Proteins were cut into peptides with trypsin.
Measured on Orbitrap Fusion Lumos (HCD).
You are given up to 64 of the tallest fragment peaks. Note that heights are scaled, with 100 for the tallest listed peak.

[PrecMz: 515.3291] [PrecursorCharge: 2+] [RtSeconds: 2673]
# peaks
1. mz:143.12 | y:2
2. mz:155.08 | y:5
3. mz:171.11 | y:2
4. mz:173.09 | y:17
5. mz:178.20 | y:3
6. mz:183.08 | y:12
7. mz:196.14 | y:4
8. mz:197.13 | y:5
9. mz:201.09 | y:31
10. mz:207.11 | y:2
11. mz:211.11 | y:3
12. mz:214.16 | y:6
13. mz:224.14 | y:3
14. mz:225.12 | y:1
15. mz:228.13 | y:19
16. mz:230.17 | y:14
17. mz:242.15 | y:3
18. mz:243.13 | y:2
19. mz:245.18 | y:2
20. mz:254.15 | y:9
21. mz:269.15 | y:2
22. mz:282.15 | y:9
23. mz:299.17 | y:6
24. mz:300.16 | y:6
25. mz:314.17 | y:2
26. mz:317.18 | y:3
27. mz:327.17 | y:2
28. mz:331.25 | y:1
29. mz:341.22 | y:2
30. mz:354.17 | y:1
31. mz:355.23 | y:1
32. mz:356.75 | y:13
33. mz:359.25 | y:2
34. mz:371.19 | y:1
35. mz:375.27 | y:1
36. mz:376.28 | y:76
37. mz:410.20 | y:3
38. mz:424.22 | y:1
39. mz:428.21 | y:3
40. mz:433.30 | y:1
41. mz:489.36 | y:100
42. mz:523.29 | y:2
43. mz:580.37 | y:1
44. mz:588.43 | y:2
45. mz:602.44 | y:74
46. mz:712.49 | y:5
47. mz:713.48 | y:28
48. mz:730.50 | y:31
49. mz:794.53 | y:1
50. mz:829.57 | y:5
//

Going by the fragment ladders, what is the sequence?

Precursor neutral mass is 1028.644 Da (m/z 515.3291, charge state 2+).

With water plus a proton (19.018) as the starting point, the y ladder from the C-terminus reads:
y1 376.28: +357.26 = K(+229.16)
y2 489.36: +113.08 = L/I
y3 602.44: +113.08 = L/I
y4 730.50: +128.06 = Q
y5 829.57: +99.07 = V
Last y ion to MH+: 200.08 = a gap, perhaps A + E

b series, read from the N-terminus, starting from a proton (1.007):
b2 201.09: +200.08 = a gap, perhaps A + E
b3 300.16: +99.07 = V
b4 428.21: +128.05 = Q
End of the b ladder to MH+ - H2O: 583.43 = a stretch that the mass alone does not identify

The steps fix (200.08 Da)VQLLK(+229.16), where a mass stands for residues that they leave open. L stands for leucine or isoleucine, which have the same mass.

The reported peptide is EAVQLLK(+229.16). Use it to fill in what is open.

- EA: calculated 200.080, observed 200.08
Peptide mass: 1028.643 Da (calculated).

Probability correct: 0.99
Assignments: 143.12 -> internal AV-CO; 171.11 -> internal AV; 173.09 -> a2+; 183.08 -> b2-H2O+; 201.09 -> b2+; 214.16 -> internal QL-CO; 228.13 -> internal VQ; 230.17 -> cleaved tag; 242.15 -> internal QL; 282.15 -> b3-H2O+; 299.17 -> internal AVQ; 300.16 -> b3+; 341.22 -> internal VQL; 355.23 -> internal QLL; 359.25 -> y1-NH3+; 376.28 -> y1+; 410.20 -> b4-H2O+; 428.21 -> b4+; 489.36 -> y2+; 523.29 -> b5-H2O+; 602.44 -> y3+; 712.49 -> y4-H2O+; 713.48 -> y4-NH3+; 730.50 -> y4+; 829.57 -> y5+